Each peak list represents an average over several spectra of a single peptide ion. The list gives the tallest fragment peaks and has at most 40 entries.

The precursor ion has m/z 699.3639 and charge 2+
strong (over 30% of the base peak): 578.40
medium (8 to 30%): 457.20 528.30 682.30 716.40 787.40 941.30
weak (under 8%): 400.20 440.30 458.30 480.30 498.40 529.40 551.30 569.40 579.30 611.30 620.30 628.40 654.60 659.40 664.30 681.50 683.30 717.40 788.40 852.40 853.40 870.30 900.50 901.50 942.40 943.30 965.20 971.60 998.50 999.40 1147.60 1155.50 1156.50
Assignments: 400.20 y3, 457.20 y4, 528.30 y5, 659.40 y6, 716.40 y7, 787.40 y8, 900.50 y9, 1155.50 y12, 578.40 y12^2+, 611.30 b6, 682.30 b7, 870.30 b9, 941.30 b10, 998.50 b11, 664.30 b7-H2O, 852.40 b9-H2O, 458.30 y4 13C, 529.40 y5 13C, 683.30 b7 13C, 717.40 y7 13C, 788.40 y8 13C, 901.50 y9 13C, 942.40 b10 13C, 999.40 b11 13C, 1156.50 y12 13C
Candidates:
* LEPSALAGMAGPQR [firm, 99%]
Mods: none
Formula: C59H100N18O19S
Theoretical neutral mass: 1396.7133 Da
Explained intensity: 86%
Backbone bonds with an ion: 8 of 13
From protein: D-serine dehydratase (dsdA, P00926)
Order not shown by the fragments: L1-E2, P3-A5, P12-R14

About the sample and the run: Sample from Escherichia coli. The fragments were produced by CID. The fragment scans are low resolution (about ±0.5 m/z).